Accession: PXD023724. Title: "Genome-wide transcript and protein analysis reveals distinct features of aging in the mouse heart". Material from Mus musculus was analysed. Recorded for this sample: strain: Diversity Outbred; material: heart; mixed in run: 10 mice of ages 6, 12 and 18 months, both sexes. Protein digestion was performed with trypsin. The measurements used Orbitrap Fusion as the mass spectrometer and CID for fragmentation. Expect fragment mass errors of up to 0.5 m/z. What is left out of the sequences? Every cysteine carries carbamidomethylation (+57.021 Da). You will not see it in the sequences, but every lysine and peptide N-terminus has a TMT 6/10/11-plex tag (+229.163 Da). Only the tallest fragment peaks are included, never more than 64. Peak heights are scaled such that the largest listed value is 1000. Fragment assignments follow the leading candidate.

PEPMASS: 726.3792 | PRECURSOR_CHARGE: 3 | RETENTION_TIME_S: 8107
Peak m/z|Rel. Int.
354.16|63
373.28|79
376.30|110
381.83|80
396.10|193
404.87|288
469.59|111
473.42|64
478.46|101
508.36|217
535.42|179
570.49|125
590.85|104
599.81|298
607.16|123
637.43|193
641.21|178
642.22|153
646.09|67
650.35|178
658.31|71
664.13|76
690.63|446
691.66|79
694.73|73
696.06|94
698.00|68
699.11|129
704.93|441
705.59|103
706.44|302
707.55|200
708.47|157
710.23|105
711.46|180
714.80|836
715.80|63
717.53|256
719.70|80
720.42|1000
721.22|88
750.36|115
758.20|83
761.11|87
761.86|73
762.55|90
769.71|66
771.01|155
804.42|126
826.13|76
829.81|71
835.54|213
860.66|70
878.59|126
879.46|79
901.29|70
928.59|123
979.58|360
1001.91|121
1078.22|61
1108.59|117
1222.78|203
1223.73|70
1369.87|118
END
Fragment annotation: 508.36 y3, 637.43 y4, 750.36 y5, 878.59 y6, 979.58 y7, 1108.59 y8, 1222.78 y9, 1369.87 y10, 804.42 y12++, 570.49 b3, 404.87 b5++, 478.46 b6++, 535.42 b7++, 599.81 b8++, 650.35 b9++, 714.80 b10++, 771.01 b11++, 835.54 b12++, 928.59 b13++, 860.66 y6-H2O, 705.59 b10-H2O++, 720.42 prec-H2O+++, 879.46 y6 13C, 1223.73 y9 13C
Plausible peptides:
- LLNHTFNETQIEWFR	99%
PTMs: only the fixed ones
Calculated monoisotopic mass: 2176.1268 Da
Precursor error: -5.1 ppm
Matched intensity: 52%
Bond coverage: 10 of 14
Protein: Aconitate hydratase, mitochondrial (Aco2, Q99KI0)
Residues: 753-767
Protein's organism: Mus musculus
Neutral mass: 2176.116 Da
Order taken from the database: L1-N3, H4-T5, F14-R15